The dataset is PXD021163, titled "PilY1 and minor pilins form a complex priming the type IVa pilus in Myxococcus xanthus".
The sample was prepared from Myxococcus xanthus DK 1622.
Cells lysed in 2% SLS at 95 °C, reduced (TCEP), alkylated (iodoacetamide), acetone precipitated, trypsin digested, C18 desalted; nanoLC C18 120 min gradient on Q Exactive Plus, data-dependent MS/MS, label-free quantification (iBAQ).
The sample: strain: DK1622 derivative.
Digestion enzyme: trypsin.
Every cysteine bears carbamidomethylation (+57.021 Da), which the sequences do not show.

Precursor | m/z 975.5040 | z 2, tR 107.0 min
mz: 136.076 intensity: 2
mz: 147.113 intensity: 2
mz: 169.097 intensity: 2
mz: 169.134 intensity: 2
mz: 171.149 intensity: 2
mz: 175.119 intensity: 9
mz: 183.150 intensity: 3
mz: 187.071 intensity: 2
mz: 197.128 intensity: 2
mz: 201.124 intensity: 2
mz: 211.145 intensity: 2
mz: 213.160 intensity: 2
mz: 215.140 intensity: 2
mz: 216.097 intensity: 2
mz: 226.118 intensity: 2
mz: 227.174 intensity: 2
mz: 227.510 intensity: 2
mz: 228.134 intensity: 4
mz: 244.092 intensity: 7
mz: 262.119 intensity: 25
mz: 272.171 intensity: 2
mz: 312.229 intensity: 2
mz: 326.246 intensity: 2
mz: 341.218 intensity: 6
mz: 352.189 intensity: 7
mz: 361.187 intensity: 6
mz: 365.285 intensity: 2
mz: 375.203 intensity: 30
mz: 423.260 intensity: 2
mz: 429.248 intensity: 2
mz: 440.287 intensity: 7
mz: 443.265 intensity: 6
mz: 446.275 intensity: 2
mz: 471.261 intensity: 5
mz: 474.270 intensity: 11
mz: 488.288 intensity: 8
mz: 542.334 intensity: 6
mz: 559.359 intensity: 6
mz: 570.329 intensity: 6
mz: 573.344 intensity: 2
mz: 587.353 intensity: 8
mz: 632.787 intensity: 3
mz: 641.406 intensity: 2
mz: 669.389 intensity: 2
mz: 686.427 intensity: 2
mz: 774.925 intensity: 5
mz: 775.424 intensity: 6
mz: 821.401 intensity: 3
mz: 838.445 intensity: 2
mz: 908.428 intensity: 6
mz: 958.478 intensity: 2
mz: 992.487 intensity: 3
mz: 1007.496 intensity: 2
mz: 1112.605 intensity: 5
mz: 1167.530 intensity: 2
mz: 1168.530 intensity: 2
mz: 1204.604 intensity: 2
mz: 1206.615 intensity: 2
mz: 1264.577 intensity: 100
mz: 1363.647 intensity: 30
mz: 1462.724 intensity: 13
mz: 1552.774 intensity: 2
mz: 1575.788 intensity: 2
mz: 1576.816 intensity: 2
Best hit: FNLLVVPCVSPWAYER (0.99)
Modifications: only the fixed ones
Theoretical neutral mass: 1948.9869 Da
Precursor error: +3.3 ppm
Share of listed intensity explained: 73%
Cleavages seen: 10 of 15
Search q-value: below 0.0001
Protein match: Peptidase M14 domain-containing protein (MXAN_5214, Q1D1V7)
Location: 112-127
Protein's organism: Myxococcus xanthus
Assignments:
136.076 → imm Y
169.134 → VP-CO internal
175.119 → y1+
197.128 → VP internal
213.160 → LV internal
227.174 → LL internal
228.134 → NL internal
262.119 → b2+
312.229 → LVV internal
326.246 → LLV internal
341.218 → NLL internal
375.203 → b3+
440.287 → NLLV internal
471.261 → b4-NH3+
488.288 → b4+
559.359 → a5+
570.329 → b5-NH3+
587.353 → b5+
632.787 → y10++
669.389 → b6-NH3+
686.427 → b6+
821.401 → y6+
908.428 → y7+
1007.496 → y8+
1167.530 → y9+
1168.530 → y9+ iso1
1264.577 → y10+
1363.647 → y11+
1462.724 → y12+
1575.788 → y13+